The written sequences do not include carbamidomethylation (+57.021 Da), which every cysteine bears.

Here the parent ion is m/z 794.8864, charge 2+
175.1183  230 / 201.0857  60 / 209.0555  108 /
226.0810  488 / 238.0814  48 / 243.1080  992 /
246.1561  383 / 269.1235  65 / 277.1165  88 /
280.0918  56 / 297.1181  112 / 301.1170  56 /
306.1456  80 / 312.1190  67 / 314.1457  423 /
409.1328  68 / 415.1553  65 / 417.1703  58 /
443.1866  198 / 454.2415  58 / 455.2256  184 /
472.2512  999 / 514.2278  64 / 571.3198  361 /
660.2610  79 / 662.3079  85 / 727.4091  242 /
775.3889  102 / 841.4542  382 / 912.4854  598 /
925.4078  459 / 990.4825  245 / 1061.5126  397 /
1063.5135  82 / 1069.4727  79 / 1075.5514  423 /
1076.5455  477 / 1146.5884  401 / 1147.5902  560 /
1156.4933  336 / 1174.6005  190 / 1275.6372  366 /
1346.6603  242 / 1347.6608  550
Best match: NQAEAYANGVVPEAR [99%]
PTMs: none
Theoretical neutral mass: 1587.7641 Da
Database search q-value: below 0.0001
Protein match: Protein HflK (hflK, Q9HUM2)
Taxon: Pseudomonas aeruginosa
Precursor neutral mass: 1587.758 Da
Order taken from the database: N1-Q2, G9-V10, P12-E13
Peaks accounted for: 175.1183 -> y1 +R, 246.1561 -> y2 +A, 472.2512 -> y4 +PE, 571.3198 -> y5 +V, 727.4091 -> y7 +GV, 841.4542 -> y8 +N, 912.4854 -> y9 +A, 1075.5514 -> y10 +Y, 1146.5884 -> y11 +A, 1275.6372 -> y12 +E, 1346.6603 -> y13 +A, 243.1080 -> b2 +NQ, 314.1457 -> b3 +A, 443.1866 -> b4 +E, 514.2278 -> b5 +A, 454.2415 -> y4-H2O, 455.2256 -> y4-NH3, 226.0810 -> b2-NH3, 297.1181 -> b3-NH3, 660.2610 -> b6-NH3, 201.0857 -> AE internal, 306.1456 -> AYA internal, 1076.5455 -> y10 13C, 1147.5902 -> y11 13C
Likely also present: GGDGQLASQITEEGAR (2+), giving 415.1553 -> b5, 662.3079 -> y6, 775.3889 -> y7, 990.4825 -> y9, 1174.6005 -> y11

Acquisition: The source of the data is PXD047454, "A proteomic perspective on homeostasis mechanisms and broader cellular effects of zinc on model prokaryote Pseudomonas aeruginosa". Taxon: Pseudomonas aeruginosa PAO1. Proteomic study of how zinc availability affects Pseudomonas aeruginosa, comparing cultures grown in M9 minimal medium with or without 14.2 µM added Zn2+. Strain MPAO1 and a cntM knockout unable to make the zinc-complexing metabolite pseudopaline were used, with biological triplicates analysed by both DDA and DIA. Conditions of this sample: material: cells; medium: M9 minimal medium; time: 16 h (mid-log phase). The digest was prepared with trypsin. The experiment used Q Exactive as its mass spectrometer.